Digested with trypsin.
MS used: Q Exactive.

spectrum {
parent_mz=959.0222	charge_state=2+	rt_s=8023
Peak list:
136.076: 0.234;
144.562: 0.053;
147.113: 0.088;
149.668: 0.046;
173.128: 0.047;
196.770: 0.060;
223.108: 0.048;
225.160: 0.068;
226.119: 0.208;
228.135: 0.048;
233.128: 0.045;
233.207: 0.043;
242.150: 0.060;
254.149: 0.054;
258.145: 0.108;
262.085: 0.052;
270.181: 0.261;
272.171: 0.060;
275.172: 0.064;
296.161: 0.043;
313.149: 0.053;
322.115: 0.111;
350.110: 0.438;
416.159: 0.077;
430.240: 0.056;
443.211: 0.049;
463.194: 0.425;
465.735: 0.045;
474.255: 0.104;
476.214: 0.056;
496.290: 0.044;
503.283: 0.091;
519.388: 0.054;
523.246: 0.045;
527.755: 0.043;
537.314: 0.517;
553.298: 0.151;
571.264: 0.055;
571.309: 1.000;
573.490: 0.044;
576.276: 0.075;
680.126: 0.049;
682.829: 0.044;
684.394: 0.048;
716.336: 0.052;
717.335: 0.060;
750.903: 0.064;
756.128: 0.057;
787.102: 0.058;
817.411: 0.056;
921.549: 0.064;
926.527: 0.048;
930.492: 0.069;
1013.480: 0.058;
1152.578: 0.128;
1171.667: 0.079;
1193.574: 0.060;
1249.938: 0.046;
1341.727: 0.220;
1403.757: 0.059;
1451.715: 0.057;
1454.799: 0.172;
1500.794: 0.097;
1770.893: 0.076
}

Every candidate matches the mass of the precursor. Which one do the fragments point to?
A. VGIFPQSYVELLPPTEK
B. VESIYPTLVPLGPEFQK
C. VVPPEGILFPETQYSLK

Best fit: A

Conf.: almost certain, 99%
Interpreted peaks: 136.076 is Y immonium, 147.113 is y1, 258.145 is y2-18, 270.181 is b3, 296.161 is internal PPT, 313.149 is internal PQS, 474.255 is y4, 476.214 is internal PQSY, 496.290 is b5-18, 553.298 is y5-18, 571.309 is y5, 684.394 is y6, 750.903 is y13^2, 926.527 is y8, 1403.757 is y12, 1500.794 is y13